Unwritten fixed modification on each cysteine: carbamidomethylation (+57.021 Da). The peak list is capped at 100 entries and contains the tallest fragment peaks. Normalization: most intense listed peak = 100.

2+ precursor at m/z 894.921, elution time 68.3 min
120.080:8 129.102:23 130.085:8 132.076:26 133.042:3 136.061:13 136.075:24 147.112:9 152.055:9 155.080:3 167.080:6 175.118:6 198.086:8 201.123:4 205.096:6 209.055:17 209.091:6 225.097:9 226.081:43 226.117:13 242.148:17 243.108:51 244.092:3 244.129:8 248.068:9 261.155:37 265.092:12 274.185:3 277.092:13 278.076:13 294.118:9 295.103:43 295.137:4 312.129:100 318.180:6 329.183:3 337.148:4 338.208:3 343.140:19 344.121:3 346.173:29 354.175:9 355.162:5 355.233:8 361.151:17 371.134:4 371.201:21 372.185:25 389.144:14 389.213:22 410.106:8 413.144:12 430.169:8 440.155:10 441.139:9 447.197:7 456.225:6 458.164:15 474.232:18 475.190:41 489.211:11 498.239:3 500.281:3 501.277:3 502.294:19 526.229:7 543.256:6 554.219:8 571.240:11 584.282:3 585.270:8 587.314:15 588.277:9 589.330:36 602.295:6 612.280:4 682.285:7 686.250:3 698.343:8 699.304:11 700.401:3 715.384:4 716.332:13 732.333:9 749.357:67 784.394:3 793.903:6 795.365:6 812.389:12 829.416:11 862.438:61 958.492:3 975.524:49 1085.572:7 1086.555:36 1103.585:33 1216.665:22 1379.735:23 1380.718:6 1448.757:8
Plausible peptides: {"NQS[Phospho]YLQLLCSLQNK": "99%"}
PTMs: phosphorylation on S3
Molecular formula: C73H122N21O27PS
Cleavages seen: 12 of 13
From protein: Outer kinetochore KNL1 complex subunit ZWINT (Zwint, Q9CQU5)
Species: Mus musculus
Order not fixed by the main ion series: N1-Q2
Peak identities:
* 129.102 = y1-H2O
* 130.085 = y1-NH3
* 133.042 = immonium C(cam)
* 136.075 = immonium Y
* 147.112 = y1
* 201.123 = internal SL
* 225.097 = b2-H2O
* 226.081 = b2-NH3
* 242.148 = internal LQ
* 243.108 = b2
* 244.129 = y2-NH3
* 248.068 = internal CS
* 261.155 = y2
* 312.129 = b3-H3PO4
* 329.183 = internal SLQ
* 343.140 = internal LCS-H2O
* 355.233 = internal LQL
* 361.151 = internal LCS
* 371.201 = y3-H2O
* 372.185 = y3-NH3
* 389.213 = y3
* 410.106 = b3
* 475.190 = b4-H3PO4
* 489.211 = internal CSLQ
* 502.294 = y4
* 588.277 = b5-H3PO4
* 589.330 = y5
* 686.250 = b5
* 716.332 = b6-H3PO4
* 732.333 = y6-NH3
* 749.357 = y6
* 829.416 = b7-H3PO4
* 862.438 = y7
* 958.492 = y8-NH3
* 975.524 = y8
* 1085.572 = y9-H2O
* 1086.555 = y9-NH3
* 1103.585 = y9
* 1216.665 = y10
* 1379.735 = y11
* 1448.757 = y12-H3PO4

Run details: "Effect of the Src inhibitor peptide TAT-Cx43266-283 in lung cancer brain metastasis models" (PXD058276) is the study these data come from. The sample was obtained from Mus musculus. Recorded for this sample: extract: phosphopeptides (titanium dioxide enrichment). The protease used was trypsin. What were the spectra measured on? Q Exactive.